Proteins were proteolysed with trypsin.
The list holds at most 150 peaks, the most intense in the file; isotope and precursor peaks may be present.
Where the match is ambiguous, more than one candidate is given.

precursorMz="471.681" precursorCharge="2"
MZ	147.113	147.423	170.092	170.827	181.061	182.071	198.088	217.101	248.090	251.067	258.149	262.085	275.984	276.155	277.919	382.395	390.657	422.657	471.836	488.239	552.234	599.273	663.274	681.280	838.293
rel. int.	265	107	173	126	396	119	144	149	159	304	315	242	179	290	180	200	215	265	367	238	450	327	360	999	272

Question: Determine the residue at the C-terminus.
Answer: K, lysine.

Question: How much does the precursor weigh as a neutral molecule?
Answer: With 1.00728 as the proton mass, (m/z − 1.00728) × 2 = 941.347 Da.

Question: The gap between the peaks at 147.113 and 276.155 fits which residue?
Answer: gap=129.042; residue=glutamate (E); residue mass=129.043

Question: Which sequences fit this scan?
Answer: NM(ox)EM(ox)EEK (confidence 0.98)

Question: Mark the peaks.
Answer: y1 at 147.113, b2-64 at 198.088, y2-18 at 258.149, b2 at 262.085, y2 at 276.155, y4-64 at 488.239, y4 at 552.234, y5-18 at 663.274, y5 at 681.280

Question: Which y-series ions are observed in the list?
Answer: y1, y2, y4 and y5.

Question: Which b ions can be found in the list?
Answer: b2.

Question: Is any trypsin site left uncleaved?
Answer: Missed sites: 0.